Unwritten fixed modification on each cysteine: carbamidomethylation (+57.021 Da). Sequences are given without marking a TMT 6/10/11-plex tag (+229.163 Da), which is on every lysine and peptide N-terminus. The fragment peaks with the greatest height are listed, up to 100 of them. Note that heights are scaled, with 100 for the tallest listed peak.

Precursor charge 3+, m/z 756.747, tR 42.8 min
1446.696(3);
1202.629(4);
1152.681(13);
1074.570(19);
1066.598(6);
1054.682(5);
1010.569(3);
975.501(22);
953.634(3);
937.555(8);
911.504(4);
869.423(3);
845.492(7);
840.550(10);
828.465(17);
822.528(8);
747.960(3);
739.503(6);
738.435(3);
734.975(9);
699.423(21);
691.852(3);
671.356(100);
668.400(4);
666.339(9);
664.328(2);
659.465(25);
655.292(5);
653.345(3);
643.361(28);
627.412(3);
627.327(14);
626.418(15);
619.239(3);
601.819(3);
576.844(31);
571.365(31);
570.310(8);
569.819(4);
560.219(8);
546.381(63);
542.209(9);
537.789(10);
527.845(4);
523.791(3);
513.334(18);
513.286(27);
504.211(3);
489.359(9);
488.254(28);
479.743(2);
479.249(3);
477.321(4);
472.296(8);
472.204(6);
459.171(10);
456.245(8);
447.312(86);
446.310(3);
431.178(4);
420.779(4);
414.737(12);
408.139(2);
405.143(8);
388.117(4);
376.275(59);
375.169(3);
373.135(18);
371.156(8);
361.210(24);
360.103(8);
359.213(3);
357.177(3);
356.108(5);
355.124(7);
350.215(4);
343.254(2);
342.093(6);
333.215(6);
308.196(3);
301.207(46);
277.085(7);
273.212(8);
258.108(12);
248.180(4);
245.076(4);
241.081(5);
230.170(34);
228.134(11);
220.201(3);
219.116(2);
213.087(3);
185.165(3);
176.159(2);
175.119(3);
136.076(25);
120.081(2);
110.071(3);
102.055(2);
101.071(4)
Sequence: ELVQEM(ox)VQEDYLVAK (prob. 99%)
Mods: oxidation on M6; Share of listed intensity explained: 44%; Bond coverage: 14 of 14; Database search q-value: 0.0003; Organism: Oceanidesulfovibrio marinus; Stretches of unproven order: none
Fragment annotation:
| m/z | ion |
|---|---|
| 101.071 | imm. Q |
| 102.055 | imm. E |
| 136.076 | imm. Y |
| 230.170 | tag ion |
| 355.124 | int(QED-H2O) |
| 357.177 | int(VQE) |
| 359.213 | b1 |
| 373.135 | int(QED) |
| 375.169 | int(M(ox)VQ) |
| 376.275 | y1 |
| 405.143 | int(QEM(ox)) |
| 408.139 | int(EDY) |
| 447.312 | y2 |
| 472.204 | int(VQED) |
| 472.296 | b2 |
| 504.211 | int(VQEM(ox)) |
| 546.381 | y3 |
| 571.365 | b3 |
| 659.465 | y4 |
| 699.423 | b4 |
| 822.528 | y5 |
| 828.465 | b5 |
| 911.504 | b6-CH4SO |
| 937.555 | y6 |
| 975.501 | b6 |
| 1010.569 | b7-CH4SO |
| 1066.598 | y7 |
| 1074.570 | b7 |
| 1202.629 | b8 |
| 1446.696 | b10 |

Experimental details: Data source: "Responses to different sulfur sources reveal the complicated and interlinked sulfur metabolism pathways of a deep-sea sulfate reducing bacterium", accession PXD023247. Source species: Oceanidesulfovibrio marinus. Conditions of this sample: run type: fraction series; strain: CS1; material: cells. The sample was digested using trypsin. Fragmentation: HCD; instrument: Q Exactive Plus.